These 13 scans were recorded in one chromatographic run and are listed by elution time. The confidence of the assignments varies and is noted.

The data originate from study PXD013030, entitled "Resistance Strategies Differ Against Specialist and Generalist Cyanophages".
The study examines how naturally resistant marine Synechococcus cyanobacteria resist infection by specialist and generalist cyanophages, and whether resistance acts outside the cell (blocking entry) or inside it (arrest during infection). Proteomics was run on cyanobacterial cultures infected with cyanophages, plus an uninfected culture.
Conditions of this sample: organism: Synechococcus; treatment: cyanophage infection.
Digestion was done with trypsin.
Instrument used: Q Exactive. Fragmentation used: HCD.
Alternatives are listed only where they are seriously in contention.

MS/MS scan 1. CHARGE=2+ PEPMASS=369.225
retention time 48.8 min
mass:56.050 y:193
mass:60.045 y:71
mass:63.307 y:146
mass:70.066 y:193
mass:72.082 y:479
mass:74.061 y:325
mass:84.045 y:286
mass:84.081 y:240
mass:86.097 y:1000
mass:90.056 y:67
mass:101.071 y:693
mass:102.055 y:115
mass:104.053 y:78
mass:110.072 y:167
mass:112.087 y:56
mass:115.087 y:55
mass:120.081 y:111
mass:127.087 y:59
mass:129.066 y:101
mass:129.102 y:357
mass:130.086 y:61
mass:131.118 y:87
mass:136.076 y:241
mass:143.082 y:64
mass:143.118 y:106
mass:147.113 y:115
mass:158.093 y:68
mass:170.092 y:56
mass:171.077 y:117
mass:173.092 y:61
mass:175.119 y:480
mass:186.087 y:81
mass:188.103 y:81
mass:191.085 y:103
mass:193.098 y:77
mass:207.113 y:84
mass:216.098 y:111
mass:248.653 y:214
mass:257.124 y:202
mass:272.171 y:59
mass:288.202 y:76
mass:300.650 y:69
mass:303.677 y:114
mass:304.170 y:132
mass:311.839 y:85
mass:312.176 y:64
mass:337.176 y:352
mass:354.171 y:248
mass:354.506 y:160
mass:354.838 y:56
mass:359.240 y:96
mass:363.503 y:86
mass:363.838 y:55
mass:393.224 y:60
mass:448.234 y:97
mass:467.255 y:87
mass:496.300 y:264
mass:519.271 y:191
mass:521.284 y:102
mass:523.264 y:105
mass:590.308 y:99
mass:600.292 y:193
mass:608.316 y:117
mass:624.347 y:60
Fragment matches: 86.097 L/I immonium | 101.071 a2 | 110.072 H immonium | 112.087 R-NH3 immonium | 129.066 b2 | 158.093 y1-NH3 | 175.119 y1 | 248.653 y4++ | 359.240 y3 | 496.300 y4
Suggested sequence: GAIHLAR [about even]
Neutral mass: 736.435 Da

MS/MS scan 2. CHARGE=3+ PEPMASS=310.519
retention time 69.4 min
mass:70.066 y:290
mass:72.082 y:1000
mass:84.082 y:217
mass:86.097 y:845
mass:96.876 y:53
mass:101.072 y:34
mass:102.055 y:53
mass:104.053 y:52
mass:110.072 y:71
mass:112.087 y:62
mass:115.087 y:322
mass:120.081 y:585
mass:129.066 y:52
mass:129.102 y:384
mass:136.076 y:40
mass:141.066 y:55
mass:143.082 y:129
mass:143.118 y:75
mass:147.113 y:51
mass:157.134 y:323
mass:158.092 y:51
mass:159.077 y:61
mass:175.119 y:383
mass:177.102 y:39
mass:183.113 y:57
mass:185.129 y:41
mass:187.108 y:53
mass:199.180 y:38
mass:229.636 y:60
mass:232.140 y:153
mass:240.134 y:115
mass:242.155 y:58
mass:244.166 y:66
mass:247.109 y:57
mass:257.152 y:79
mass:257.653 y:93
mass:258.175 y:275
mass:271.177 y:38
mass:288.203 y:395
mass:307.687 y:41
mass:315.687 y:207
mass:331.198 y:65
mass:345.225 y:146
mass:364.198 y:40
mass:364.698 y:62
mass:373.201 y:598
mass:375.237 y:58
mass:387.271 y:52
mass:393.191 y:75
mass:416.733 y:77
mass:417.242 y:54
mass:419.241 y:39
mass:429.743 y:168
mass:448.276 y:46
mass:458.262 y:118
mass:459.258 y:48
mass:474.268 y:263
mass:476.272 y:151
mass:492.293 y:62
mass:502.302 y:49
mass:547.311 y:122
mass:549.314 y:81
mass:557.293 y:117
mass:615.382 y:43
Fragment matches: 72.082 V immonium | 84.082 K-NH3 immonium | 86.097 L/I immonium | 102.055 E immonium | 112.087 R-NH3 immonium | 158.092 y1-NH3 | 159.077 a2 | 175.119 y1 | 271.177 y2-NH3 | 288.203 y2 | 387.271 y3 | 502.302 y4 | 615.382 y5
Suggested sequence: GEKIDVIR [highly likely]
Share of listed intensity explained: 34%; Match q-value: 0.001; Neutral mass: 928.535 Da

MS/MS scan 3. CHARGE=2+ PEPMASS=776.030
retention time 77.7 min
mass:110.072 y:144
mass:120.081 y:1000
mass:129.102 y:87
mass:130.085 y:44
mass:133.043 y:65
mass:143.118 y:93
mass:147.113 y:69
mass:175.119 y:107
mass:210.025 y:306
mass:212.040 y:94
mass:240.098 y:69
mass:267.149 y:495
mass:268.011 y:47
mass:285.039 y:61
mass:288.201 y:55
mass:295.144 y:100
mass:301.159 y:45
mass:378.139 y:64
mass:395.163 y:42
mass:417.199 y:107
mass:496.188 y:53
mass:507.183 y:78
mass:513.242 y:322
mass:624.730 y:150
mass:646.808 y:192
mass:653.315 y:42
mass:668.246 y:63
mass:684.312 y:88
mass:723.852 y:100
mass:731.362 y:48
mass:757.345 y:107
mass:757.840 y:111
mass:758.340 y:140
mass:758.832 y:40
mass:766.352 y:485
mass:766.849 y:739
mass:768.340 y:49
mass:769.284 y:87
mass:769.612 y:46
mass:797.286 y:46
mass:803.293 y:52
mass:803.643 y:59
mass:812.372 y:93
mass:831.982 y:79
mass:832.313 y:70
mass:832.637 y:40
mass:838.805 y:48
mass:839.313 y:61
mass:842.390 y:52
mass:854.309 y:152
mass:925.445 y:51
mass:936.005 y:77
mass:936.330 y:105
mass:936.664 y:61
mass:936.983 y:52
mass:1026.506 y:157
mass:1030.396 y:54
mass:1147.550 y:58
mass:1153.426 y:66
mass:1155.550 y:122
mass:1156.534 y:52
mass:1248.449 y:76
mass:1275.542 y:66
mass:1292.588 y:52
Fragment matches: -
Suggested sequence: not identified
Neutral mass: 1550.045 Da

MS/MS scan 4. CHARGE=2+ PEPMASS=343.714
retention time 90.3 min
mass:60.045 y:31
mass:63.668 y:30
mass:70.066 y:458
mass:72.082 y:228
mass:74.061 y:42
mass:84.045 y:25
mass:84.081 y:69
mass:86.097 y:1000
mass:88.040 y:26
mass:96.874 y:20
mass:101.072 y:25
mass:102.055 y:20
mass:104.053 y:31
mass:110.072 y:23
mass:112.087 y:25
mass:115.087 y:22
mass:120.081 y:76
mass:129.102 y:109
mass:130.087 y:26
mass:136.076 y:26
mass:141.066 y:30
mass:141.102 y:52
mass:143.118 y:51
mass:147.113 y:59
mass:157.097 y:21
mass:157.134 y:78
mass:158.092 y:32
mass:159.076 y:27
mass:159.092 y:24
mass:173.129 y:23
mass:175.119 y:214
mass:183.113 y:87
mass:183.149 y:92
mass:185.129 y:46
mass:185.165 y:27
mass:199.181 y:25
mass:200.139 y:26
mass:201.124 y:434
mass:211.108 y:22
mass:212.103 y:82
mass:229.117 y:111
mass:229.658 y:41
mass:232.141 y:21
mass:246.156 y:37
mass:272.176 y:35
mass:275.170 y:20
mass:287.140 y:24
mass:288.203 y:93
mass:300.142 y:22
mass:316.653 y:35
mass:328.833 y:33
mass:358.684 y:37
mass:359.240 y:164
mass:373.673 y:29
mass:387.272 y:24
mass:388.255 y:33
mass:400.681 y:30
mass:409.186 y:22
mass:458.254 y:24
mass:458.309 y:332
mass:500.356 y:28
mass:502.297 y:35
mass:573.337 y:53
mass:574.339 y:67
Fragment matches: 84.045 Q-NH3 immonium | 84.081 K-NH3 immonium | 86.097 L/I immonium | 101.072 Q immonium | 129.102 y1-H2O | 130.087 y1-NH3 | 143.118 a2 | 147.113 y1 | 200.139 y2-H2O | 201.124 y2-NH3 | 275.170 y3 | 388.255 y4 | 573.337 y6
Suggested sequence: LGQLGAK [about even]
Neutral mass: 685.413 Da

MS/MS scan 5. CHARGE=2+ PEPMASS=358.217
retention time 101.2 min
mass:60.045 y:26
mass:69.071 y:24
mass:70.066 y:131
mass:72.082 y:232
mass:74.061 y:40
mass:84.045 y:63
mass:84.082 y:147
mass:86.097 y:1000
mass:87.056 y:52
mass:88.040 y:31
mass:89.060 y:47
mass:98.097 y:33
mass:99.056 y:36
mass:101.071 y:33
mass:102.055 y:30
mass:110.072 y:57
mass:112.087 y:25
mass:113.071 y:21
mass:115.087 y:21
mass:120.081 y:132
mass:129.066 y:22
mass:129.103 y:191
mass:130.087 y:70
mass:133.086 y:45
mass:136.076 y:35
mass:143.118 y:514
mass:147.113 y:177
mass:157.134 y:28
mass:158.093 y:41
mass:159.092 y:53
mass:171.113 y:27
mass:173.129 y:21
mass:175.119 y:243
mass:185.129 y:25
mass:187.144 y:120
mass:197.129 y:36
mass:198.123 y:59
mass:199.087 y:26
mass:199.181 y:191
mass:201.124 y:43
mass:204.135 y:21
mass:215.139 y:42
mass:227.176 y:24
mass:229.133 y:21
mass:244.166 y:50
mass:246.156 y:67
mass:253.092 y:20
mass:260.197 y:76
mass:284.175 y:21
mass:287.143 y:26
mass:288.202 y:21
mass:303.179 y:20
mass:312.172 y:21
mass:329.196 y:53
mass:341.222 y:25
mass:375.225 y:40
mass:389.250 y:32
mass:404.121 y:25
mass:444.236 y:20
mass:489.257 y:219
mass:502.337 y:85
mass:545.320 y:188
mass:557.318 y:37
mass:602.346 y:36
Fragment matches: -
Suggested sequence: no confident match
Neutral mass: 714.419 Da

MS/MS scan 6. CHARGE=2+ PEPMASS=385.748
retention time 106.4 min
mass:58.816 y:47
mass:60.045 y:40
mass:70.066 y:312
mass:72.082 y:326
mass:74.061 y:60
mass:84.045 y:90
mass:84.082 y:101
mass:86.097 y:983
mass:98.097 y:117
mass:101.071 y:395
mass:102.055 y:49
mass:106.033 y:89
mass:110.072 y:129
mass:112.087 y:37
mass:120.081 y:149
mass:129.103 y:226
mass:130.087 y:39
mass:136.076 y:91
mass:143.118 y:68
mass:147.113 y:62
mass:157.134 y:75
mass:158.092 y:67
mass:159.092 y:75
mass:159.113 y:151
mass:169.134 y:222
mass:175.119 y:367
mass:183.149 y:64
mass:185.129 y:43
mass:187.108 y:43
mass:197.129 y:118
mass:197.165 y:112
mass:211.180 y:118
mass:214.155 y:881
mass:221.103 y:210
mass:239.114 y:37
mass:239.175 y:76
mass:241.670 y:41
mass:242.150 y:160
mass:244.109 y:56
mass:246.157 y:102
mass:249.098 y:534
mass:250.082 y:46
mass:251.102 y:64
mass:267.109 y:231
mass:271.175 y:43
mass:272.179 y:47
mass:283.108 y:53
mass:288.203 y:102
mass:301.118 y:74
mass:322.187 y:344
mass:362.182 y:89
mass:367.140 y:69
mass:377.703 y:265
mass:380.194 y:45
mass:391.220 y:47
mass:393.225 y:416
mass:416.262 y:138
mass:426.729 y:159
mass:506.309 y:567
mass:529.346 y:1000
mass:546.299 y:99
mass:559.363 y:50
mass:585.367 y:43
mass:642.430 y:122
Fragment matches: 72.082 V immonium | 84.045 Q-NH3 immonium | 86.097 L/I immonium | 101.071 a1 | 112.087 R-NH3 immonium | 157.134 internal LA-CO | 158.092 y1-NH3 | 175.119 y1 | 185.129 internal LA | 214.155 a2 | 242.150 b2 | 246.157 y2 | 416.262 y4 | 529.346 y5 | 642.430 y6
Suggested sequence: QLLAVAR [more likely than not]
Neutral mass: 769.481 Da

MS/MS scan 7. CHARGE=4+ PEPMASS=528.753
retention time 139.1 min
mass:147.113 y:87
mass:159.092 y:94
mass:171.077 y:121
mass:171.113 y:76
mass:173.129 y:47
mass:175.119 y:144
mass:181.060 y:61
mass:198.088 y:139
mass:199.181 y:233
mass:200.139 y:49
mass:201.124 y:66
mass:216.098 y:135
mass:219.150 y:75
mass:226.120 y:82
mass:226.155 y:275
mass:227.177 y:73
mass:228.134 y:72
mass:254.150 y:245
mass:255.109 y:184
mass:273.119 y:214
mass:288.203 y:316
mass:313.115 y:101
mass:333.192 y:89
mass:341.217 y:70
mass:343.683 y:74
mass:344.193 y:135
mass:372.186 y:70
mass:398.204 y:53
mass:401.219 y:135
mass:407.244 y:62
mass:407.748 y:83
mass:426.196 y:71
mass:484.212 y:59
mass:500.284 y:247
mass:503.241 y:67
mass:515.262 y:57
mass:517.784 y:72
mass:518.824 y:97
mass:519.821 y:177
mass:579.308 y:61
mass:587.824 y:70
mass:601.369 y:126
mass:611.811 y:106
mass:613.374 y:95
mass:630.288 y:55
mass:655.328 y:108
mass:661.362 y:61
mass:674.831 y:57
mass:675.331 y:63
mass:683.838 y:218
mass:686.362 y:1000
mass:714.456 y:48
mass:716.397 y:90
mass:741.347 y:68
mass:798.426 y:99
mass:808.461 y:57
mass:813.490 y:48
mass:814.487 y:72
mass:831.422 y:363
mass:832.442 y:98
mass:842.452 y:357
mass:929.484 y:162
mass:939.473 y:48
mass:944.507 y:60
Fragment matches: -
Suggested sequence: unidentified
Neutral mass: 2110.983 Da

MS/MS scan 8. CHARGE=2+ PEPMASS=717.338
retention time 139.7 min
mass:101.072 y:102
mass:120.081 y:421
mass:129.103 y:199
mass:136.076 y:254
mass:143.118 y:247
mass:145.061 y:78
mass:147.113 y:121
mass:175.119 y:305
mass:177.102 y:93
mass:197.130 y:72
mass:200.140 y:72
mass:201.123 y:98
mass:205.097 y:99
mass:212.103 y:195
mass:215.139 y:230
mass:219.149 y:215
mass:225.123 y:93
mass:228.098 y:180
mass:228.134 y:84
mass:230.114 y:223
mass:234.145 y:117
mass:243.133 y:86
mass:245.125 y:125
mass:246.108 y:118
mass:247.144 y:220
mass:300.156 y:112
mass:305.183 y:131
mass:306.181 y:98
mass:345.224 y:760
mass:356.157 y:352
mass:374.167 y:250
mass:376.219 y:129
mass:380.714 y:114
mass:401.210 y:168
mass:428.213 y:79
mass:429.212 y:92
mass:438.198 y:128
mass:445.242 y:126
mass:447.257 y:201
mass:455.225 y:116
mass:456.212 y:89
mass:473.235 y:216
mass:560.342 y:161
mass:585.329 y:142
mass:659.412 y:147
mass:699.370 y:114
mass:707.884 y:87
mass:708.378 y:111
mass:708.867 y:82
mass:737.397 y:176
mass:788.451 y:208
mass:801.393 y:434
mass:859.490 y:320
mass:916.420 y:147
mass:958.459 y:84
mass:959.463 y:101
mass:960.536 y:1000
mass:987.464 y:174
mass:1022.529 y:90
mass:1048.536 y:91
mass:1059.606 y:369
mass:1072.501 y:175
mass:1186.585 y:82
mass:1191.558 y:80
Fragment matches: 120.081 F immonium | 175.119 y1 | 215.139 a2 | 225.123 b2-H2O | 243.133 b2 | 300.156 b3 | 429.212 b4-H2O | 737.397 y7-CH4SO | 801.393 y7 | 916.420 y8 | 987.464 y9 | 1191.558 y11
Suggested sequence: ELGFADPDGM[Oxidation]PLR [more likely than not]
Neutral mass: 1432.661 Da
Probable second peptide in the scan: SGTQVTAEVIAAASK (2+), giving 145.061 b2 | 147.113 y1 | 234.145 y2 | 246.108 b3 | 305.183 y3 | 374.167 b4 | 376.219 y4 | 447.257 y5 | 473.235 b5 | 560.342 y6 | 659.412 y7 | 788.451 y8 | 859.490 y9 | 960.536 y10 | 1059.606 y11

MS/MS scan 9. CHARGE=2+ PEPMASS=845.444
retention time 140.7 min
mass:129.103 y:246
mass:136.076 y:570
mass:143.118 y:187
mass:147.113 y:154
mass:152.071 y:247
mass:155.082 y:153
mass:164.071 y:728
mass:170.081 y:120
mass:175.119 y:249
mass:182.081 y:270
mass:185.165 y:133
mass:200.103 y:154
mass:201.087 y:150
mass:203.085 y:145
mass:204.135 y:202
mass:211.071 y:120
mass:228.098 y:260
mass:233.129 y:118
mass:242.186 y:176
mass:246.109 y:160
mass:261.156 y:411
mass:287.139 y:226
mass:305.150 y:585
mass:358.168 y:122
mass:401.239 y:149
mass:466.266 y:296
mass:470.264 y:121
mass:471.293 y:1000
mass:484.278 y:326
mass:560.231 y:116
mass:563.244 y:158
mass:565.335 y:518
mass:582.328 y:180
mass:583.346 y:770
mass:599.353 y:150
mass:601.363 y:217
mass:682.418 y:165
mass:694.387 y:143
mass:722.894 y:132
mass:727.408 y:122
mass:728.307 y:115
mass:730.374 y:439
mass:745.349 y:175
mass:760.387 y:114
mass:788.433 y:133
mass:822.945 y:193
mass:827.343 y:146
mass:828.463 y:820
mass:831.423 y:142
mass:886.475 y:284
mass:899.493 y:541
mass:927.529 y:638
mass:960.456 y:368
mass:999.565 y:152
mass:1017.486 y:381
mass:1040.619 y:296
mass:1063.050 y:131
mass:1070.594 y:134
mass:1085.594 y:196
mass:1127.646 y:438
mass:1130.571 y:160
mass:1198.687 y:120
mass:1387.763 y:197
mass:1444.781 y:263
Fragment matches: -
Suggested sequence: unknown
Neutral mass: 1688.873 Da

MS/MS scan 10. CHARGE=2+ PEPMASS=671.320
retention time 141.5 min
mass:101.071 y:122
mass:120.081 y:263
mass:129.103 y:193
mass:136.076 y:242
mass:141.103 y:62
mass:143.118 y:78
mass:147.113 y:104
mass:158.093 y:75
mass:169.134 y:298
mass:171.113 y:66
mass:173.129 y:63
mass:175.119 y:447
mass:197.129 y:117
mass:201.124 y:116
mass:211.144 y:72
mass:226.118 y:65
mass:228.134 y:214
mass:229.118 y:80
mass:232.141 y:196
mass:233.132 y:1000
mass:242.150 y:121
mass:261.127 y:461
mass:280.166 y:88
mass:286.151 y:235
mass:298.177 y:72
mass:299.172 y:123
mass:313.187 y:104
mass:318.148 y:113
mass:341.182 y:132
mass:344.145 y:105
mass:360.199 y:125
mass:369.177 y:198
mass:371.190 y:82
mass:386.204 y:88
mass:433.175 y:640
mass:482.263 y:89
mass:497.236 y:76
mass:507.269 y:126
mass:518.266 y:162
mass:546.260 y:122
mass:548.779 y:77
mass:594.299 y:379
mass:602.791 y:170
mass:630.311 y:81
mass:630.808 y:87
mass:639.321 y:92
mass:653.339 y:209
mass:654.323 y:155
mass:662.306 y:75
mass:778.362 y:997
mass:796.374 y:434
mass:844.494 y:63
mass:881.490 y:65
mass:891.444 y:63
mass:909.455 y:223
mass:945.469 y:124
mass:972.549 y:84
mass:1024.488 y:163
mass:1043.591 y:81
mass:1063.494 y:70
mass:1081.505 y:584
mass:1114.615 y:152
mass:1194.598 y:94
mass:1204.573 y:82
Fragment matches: -
Suggested sequence: none found
Neutral mass: 1340.625 Da
Seems to contain ions of: VQAAGAGADLISLR (2+), giving 175.119 y1 | 228.134 b2 | 299.172 b3 | 844.494 y8 | 972.549 y10 | 1043.591 y11 | 1114.615 y12

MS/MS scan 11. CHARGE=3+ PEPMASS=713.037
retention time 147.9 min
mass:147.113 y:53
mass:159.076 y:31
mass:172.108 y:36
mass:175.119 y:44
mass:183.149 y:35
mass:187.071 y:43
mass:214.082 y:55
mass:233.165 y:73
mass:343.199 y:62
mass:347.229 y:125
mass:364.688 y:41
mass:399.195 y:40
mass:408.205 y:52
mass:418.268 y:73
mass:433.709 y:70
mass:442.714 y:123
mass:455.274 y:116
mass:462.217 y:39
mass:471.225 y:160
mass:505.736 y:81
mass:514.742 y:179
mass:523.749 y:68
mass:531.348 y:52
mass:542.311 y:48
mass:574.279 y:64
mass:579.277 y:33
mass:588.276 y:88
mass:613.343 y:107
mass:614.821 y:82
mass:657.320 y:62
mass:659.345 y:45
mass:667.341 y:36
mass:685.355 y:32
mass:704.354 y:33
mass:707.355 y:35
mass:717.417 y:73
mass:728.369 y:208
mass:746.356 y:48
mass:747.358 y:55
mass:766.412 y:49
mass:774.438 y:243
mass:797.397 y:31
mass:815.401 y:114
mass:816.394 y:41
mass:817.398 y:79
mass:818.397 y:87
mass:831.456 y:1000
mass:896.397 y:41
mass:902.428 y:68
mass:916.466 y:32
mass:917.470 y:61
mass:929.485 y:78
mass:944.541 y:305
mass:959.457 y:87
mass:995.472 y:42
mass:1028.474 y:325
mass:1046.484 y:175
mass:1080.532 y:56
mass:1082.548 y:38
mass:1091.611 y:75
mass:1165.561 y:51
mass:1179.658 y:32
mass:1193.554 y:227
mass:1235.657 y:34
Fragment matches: -
Suggested sequence: no reliable match
Neutral mass: 2136.089 Da

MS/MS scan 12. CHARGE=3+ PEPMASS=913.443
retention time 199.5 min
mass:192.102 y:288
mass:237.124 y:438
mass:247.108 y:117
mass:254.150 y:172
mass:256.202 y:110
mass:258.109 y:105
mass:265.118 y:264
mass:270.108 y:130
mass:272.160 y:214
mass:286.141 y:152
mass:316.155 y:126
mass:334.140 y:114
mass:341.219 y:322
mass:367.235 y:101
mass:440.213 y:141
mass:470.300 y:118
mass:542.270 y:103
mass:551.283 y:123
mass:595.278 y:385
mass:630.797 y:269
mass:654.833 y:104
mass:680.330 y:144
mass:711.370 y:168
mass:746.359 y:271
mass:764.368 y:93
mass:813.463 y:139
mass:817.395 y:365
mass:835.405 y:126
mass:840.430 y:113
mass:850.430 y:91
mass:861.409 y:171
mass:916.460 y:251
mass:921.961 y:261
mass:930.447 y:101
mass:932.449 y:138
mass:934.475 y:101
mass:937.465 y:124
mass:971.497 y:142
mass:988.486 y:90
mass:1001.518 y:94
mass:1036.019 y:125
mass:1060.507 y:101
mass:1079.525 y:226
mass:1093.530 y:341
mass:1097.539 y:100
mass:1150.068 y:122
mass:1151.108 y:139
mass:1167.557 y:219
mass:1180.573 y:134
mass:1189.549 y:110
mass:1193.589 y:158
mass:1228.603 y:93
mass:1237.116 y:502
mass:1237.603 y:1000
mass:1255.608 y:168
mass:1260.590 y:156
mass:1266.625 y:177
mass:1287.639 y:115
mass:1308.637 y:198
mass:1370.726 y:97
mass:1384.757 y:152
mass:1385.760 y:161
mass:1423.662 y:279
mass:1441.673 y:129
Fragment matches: -
Suggested sequence: unidentified
Neutral mass: 2737.307 Da

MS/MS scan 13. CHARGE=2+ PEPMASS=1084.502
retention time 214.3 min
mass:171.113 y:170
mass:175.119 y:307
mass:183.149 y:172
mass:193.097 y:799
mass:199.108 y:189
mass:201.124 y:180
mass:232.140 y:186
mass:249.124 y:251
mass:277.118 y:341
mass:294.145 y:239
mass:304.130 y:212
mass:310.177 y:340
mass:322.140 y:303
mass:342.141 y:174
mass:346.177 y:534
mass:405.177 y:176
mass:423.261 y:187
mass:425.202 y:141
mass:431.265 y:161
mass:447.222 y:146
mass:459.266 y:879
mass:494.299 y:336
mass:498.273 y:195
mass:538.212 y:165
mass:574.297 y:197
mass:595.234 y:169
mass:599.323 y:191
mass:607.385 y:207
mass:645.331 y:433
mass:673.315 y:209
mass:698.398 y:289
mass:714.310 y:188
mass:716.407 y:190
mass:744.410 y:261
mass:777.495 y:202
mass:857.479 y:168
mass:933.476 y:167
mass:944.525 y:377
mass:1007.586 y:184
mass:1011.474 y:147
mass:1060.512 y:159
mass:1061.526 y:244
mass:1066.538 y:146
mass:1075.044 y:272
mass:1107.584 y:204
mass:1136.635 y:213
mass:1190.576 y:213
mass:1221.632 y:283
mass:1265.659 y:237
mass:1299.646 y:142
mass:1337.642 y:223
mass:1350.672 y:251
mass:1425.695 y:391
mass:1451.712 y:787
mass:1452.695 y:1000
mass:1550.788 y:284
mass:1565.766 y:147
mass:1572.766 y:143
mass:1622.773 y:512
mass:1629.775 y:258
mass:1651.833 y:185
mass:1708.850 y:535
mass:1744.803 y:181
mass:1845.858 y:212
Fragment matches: 342.141 b4-H2O | 933.476 y8 | 1061.526 y9 | 1190.576 y10 | 1337.642 y11 | 1452.695 y12 | 1565.766 y13 | 1622.773 y14
Suggested sequence: NGTSWGIDFEQMEQDGLLK [highly likely]
Share of listed intensity explained: 15%; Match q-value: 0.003; Neutral mass: 2166.989 Da